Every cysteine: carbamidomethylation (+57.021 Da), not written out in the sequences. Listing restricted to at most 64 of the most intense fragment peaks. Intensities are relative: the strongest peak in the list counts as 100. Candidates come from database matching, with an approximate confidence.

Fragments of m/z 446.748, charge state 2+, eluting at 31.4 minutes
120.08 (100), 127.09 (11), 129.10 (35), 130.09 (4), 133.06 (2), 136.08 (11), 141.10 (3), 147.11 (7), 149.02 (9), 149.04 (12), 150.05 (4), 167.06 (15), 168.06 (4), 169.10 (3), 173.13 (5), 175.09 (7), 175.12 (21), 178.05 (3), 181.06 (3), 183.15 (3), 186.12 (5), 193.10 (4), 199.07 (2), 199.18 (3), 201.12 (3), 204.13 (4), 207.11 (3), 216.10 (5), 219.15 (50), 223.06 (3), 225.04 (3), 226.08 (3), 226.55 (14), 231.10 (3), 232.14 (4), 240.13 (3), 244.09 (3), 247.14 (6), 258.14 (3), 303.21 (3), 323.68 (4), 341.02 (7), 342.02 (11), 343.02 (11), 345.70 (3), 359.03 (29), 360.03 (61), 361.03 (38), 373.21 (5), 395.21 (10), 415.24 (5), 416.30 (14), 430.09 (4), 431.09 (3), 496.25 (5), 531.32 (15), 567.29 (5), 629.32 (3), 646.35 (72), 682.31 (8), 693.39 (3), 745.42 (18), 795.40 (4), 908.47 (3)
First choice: FVDDIKR
How sure: 0.99
Other contenders: n/a
Matched intensity: 42% | Bonds covered: 6 of 6 | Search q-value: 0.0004 | Source protein: ATP-binding protein (Ferpe_1580, H9UDQ1) | Residues: 84-90 | Precursor neutral mass: 891.481 Da
Fragment ions:
120.08 100 imm(F)
127.09 11 ?
129.10 35 ?
130.09 4 ?
133.06 2 ?
136.08 11 ?
141.10 3 ?
147.11 7 ?
149.02 9 ?
149.04 12 ?
150.05 4 ?
167.06 15 ?
168.06 4 ?
169.10 3 ?
173.13 5 ?
175.09 7 ?
175.12 21 y1
178.05 3 ?
181.06 3 ?
183.15 3 ?
186.12 5 ?
193.10 4 ?
199.07 2 ?
199.18 3 ?
201.12 3 ?
204.13 4 ?
207.11 3 ?
216.10 5 ?
219.15 50 a2
223.06 3 ?
225.04 3 ?
226.08 3 ?
226.55 14 ?
231.10 3 ?
232.14 4 ?
240.13 3 ?
244.09 3 ?
247.14 6 b2
258.14 3 ?
303.21 3 y2
323.68 4 y5++
341.02 7 ?
342.02 11 ?
343.02 11 ?
345.70 3 ?
359.03 29 ?
360.03 61 ?
361.03 38 ?
373.21 5 y6++
395.21 10 ?
415.24 5 ?
416.30 14 y3
430.09 4 ?
431.09 3 ?
496.25 5 ?
531.32 15 y4
567.29 5 ?
629.32 3 ?
646.35 72 y5
682.31 8 ?
693.39 3 ?
745.42 18 y6
795.40 4 ?
908.47 3 ?

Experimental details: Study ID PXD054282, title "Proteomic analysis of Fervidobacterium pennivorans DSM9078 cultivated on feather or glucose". Origin (species): Fervidobacterium pennivorans DSM 9078. Sample conditions: strain: DSM 9078; genome: CP003260. For digestion, trypsin was used. The instrument used was Orbitrap Exploris 480.